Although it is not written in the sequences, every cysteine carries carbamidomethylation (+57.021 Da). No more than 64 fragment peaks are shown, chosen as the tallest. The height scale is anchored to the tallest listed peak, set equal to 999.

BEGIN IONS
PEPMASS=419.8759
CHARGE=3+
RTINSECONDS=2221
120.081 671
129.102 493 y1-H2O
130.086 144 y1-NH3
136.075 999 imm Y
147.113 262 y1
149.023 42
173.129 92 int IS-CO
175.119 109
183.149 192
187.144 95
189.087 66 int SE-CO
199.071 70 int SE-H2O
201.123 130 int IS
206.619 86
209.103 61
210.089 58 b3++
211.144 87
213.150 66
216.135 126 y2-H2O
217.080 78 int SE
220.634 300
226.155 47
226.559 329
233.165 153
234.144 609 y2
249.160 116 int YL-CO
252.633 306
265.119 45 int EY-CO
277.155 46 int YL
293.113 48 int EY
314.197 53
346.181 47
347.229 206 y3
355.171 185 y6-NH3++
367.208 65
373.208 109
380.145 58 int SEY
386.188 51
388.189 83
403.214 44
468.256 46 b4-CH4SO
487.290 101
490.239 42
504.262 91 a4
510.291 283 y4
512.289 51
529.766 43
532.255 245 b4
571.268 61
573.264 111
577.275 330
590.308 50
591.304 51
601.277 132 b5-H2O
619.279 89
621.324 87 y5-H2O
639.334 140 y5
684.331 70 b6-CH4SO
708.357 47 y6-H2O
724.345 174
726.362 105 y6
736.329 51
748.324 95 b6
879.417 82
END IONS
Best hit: M(+15.99)RDISEYLSK [0.99]
Chemical formula: C53H88N14O19S | Calculated monoisotopic mass: 1256.6071 Da | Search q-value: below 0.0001 | Residues the ladder does not order: M1-D3

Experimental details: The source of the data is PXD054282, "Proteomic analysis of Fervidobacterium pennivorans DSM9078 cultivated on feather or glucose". The sample was taken from Fervidobacterium pennivorans DSM 9078. Sample details: strain: DSM 9078; genome: CP003260. Digestion was done with trypsin. The mass spectrometer used for acquisition was Orbitrap Exploris 480.